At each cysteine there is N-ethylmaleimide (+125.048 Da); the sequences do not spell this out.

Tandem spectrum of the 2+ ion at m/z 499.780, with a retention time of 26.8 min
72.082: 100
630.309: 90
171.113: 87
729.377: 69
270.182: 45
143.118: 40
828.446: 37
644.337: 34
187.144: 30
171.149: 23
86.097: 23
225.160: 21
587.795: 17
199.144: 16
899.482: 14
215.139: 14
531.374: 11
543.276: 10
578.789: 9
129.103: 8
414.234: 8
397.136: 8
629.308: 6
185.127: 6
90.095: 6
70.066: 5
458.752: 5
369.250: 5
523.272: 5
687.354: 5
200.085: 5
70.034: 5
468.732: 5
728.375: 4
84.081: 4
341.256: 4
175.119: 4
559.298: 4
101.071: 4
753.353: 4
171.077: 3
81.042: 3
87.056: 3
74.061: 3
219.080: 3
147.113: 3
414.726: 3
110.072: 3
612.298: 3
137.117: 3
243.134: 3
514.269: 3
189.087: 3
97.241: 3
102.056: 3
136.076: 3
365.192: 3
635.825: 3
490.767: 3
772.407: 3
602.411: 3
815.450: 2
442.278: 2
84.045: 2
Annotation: 185.127 (y1 +R[Label:13C(6)15N(4)]), 414.234 (y3 +TQ), 543.276 (y4 +E), 630.309 (y5 +S), 729.377 (y6 +V), 365.192 (y6++), 828.446 (y7 +V), 414.726 (y7++), 899.482 (y8 +A), 171.113 (b2 +VA), 270.182 (b3 +V), 369.250 (b4 +V), 612.298 (y5-H2O), 143.118 (a2), 341.256 (a4), 171.149 (int VV-CO), 199.144 (int VV), 72.082 (immonium V), 74.061 (immonium T), 84.045 (immonium E-H2O), 101.071 (immonium Q), 102.056 (immonium E)
Call: VAVVSETQR[Label:13C(6)15N(4)]
Match probability: 99%
Runners-up: n/a
Elemental formula: C35[13C]6H73N9[15N]4O15 | Intensity explained: 66% | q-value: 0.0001 | Taxon: Drosophila melanogaster

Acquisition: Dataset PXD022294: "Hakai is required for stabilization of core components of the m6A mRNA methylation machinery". Species of origin: Drosophila melanogaster. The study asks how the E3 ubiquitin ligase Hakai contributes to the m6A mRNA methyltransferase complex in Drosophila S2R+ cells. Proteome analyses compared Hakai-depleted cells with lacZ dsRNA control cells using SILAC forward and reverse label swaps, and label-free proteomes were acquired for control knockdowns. The sample: strain: S2R+; material: cells; silac mix: Hakai knockdown (heavy) vs lacZ control knockdown (light), forward. Digestion: trypsin. Acquired on Q Exactive Plus with HCD.